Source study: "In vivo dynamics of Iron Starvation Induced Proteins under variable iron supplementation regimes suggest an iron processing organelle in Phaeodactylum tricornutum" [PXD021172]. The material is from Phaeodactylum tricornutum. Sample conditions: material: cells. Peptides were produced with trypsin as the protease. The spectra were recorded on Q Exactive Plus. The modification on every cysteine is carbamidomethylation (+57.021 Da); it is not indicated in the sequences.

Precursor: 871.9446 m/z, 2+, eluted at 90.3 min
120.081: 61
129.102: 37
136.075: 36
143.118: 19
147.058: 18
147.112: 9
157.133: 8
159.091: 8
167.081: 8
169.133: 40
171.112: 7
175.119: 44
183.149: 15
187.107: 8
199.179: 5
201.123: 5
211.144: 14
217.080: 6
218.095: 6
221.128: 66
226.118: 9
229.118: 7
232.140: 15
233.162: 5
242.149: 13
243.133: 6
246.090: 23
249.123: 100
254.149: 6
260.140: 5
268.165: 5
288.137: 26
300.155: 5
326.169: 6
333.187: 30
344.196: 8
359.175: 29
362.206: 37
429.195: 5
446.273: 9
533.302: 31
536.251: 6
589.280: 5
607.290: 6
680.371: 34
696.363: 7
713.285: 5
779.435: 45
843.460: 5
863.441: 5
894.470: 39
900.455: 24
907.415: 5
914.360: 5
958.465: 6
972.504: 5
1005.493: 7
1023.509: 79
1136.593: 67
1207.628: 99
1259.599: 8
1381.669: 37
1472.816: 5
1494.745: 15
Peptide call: unknown
Precursor neutral mass: 1741.875 Da